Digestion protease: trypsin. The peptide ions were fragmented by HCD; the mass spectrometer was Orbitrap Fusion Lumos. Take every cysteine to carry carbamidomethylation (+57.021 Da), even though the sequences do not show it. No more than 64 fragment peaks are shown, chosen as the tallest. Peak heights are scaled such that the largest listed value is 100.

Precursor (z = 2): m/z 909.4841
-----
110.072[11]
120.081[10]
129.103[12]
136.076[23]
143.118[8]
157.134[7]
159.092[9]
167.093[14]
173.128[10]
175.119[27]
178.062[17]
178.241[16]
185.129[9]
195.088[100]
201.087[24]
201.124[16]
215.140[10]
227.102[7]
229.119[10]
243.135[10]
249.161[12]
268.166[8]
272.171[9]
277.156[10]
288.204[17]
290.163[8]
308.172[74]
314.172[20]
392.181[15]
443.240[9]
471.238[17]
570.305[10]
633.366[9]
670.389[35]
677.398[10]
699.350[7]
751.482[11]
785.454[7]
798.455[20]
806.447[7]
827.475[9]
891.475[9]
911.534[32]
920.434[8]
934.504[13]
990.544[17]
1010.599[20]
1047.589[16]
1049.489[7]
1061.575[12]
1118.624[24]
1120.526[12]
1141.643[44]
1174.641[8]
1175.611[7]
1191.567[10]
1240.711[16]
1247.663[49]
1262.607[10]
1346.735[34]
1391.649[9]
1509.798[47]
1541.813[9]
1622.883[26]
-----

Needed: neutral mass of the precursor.
1816.954 Da, i.e. (m/z − 1.00728) × 2.

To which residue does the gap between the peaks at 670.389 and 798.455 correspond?
The step is 128.066; glutamine (Q) has residue mass 128.059 and matches it.

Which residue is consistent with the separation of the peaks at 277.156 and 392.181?
Here the gap is 115.025, a match for aspartate (D) with its residue mass of 115.027.

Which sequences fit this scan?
{"LYDWVMVLQPTSPLR": "99%"}

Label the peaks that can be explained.
y1+ 175.119; y2+ 288.204; y6+ 670.389; y7+ 798.455; y8+ 911.534; y9+ 1010.599; y10+ 1141.643; y11+ 1240.711; y13+ 1541.813; b2+ 277.156; b3+ 392.181; a2+ 249.161; Y immonium 136.076; W immonium 159.092
Likely also present: GHLYVEALQELFELR, 2+, precursor 908.98. Ions: b2+ 195.088; b3+ 308.172; b4+ 471.238; b5+ 570.305; y5+ 677.398; b6+ 699.350; y6+ 806.447; y7+ 934.504; y8+ 1047.589; y9+ 1118.624; y10+ 1247.663; y11+ 1346.735; y12+ 1509.798; y13+ 1622.883